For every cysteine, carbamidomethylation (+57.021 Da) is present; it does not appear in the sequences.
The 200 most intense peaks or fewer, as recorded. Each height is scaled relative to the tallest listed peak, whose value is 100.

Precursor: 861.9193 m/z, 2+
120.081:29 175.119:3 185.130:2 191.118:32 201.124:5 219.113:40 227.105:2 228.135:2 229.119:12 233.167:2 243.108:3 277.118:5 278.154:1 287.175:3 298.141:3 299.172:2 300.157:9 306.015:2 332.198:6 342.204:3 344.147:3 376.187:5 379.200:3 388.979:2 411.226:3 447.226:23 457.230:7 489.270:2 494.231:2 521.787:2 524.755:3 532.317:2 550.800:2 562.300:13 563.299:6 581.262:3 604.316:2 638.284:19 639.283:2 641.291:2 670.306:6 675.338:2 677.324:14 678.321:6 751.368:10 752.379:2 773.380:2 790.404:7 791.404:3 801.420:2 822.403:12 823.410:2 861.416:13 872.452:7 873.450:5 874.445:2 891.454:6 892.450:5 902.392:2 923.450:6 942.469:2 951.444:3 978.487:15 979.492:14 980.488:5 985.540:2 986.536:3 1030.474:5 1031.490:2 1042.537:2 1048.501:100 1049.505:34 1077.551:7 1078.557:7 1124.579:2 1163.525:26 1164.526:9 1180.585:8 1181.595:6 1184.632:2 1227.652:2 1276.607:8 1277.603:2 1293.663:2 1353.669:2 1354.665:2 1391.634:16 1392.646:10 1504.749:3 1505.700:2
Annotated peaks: 278.154 -> y2+; 379.200 -> y3+; 494.231 -> y4+; 581.262 -> y5+; 638.284 -> y6+; 751.368 -> y7+; 822.403 -> y8+; 951.444 -> y9+; 1048.501 -> y10+; 524.755 -> y10++; 1163.525 -> y11+; 1276.607 -> y12+; 1391.634 -> y13+; 219.113 -> b2+; 332.198 -> b3+; 447.226 -> b4+; 675.338 -> b6+; 191.118 -> a2+; 185.130 -> AL internal; 201.124 -> ID-CO internal; 227.105 -> PE internal; 229.119 -> ID internal; 298.141 -> PEA internal; 342.204 -> IDL internal; 344.147 -> DLD internal; 376.187 -> FID internal; 411.226 -> PEAL internal; 457.230 -> IDLD internal; 489.270 -> FIDL internal; 120.081 -> imm. F; 639.283 -> y6+ M+1; 823.410 -> y8+ M+1; 1049.505 -> y10+ M+1; 1164.526 -> y11+ M+1; 1277.603 -> y12+ M+1; 1392.646 -> y13+ M+1
First choice: AFIDLDPEALGSDTMK (confidence 99%)
Precursor error: +3.4 ppm | Intensity explained: 65% | Cleavages seen: 13 of 15 | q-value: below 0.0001 | Order taken from the database: A1-F2, M15-K16
Probable second peptide in the scan: VPISMTTAALGGQFEVSTLDGTQTR/3 at m/z 860.77, with 175.119 -> y1+; 562.300 -> y5+; 677.324 -> y6+; 790.404 -> y7+; 801.420 -> b8+; 872.452 -> b9+; 891.454 -> y8+; 978.487 -> y9+; 985.540 -> b10+; 1077.551 -> y10+; 1227.652 -> b13+; 1353.669 -> y12+

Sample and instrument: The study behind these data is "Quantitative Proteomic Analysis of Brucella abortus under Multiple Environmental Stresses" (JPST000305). Sample organism: Brucella abortus. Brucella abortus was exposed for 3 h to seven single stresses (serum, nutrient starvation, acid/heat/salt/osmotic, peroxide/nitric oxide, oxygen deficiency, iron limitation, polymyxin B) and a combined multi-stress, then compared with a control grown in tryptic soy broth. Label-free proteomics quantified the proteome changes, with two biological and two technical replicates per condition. The sample: strain: 104-M; material: cells. Proteins were digested with trypsin. Mass spectrometer used: Q Exactive.